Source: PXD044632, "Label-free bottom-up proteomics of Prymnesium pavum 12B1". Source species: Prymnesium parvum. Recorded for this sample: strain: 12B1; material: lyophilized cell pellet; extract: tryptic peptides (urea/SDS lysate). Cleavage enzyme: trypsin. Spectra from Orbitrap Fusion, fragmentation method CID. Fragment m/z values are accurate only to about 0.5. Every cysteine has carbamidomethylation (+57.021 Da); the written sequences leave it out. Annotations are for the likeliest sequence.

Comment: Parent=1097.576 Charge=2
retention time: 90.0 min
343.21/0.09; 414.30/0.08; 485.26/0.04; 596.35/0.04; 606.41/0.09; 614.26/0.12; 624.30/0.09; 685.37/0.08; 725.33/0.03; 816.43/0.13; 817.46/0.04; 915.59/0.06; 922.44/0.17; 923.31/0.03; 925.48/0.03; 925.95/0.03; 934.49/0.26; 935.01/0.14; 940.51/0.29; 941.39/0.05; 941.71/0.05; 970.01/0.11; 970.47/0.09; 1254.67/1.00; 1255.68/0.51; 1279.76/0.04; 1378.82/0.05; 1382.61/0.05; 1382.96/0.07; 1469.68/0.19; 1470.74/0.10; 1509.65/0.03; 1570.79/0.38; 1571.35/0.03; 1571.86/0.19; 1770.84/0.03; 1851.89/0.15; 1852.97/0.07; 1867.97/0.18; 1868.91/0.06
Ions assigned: y3 = 343.21; y4 = 414.30; y5 = 485.26; b7-H2O = 606.41; y6 = 614.26; b7 = 624.30; y7 = 685.37; b8 = 725.33; y8 = 816.43; y8 13C = 817.46; y9 = 915.59; b10-H2O = 922.44; b10-H2O 13C = 923.31; y18-H2O^2 = 925.48; y18^2 = 934.49; b10 = 940.51; b10 13C = 941.39; y19^2 = 970.01; y12 = 1254.67; y12 13C = 1255.68; b13 = 1279.76; b14 = 1378.82; y13 = 1382.61; y14 = 1469.68; y14 13C = 1470.74; y15 = 1570.79; y17 = 1770.84; b19 = 1851.89; b19 13C = 1852.97; y18 = 1867.97; y18 13C = 1868.91
Suggested sequence: GVVAPTVTSQPELVMAEAAPAR [almost certain, 99%]
Modified residues: none
Theoretical neutral mass: 2193.1464 Da
Bonds covered: 14 of 21
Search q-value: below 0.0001
Species: Prymnesium parvum
Order taken from the database: G1-V3, T6-V7, P11-L13, P20-R22